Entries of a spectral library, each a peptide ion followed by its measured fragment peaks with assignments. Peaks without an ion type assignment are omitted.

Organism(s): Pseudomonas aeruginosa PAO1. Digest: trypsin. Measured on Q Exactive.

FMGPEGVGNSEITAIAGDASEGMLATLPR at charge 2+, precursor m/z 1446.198
272.170 34 y2
284.123 11 internal GPE
385.255 15 y3
486.301 19 y4
557.338 20 y5
670.424 15 y6
700.312 10 b7-18
718.320 23 b7
858.494 21 y8
987.527 10 y9
1074.563 14 y10
1145.593 31 y11
1317.643 52 y13
1388.682 77 y14
1389.679 100 y14 M+1
1501.764 28 y15
1502.775 38 y15 M+1
1572.805 21 y16
1673.853 52 y17
1674.846 72 y17 M+1
1786.938 26 y18
1787.933 37 y18 M+1
1915.963 10 y19
2002.997 13 y20
2004.007 28 y20 M+1
2174.069 26 y22
Certainty: firm

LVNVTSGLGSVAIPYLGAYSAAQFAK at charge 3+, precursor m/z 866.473
185.164 11 a2
213.159 8 b2
233.128 37 internal PY-28
261.123 43 internal PY
327.202 16 b3
365.218 11 y3
374.206 16 internal IPY
426.272 9 b4
431.228 8 internal PYLG
493.276 8 y4
502.263 8 internal PYLGA
564.315 13 y5
635.348 16 y6
693.855 22 y13(2+)
722.382 23 y7
784.457 11 b8
885.447 33 y8
910.500 14 b10-18
928.510 12 b10
956.481 14 y9
1009.570 9 b11-18
1013.503 75 y10
1080.600 11 b12-18
1098.613 18 b12
1126.587 30 y11
1211.695 11 b13
1289.647 10 y12
1386.705 100 y13
Certainty: firm

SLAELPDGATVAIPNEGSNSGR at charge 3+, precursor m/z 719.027
173.128 17 a2
201.087 5 internal AE
201.123 12 b2
212.103 6 internal PN
272.160 8 b3
314.171 4 internal LAE
341.145 8 internal PNE
383.189 3 b4-18
401.201 9 b4
442.193 4 internal PDGAT
450.696 4 y9-17(2+)
459.207 26 y9(2+)
496.276 4 b5-18
514.288 5 b5
541.259 4 internal PDGATV
577.268 14 y6
706.310 8 y7
820.351 11 y8
836.411 4 b9-18
854.423 6 b9
900.384 6 y9-17
917.407 100 y9
937.458 6 b10-18
955.472 6 b10
1030.490 10 y10
1101.525 10 y11
1107.571 4 b12-18
1125.578 7 b12
Certainty: firm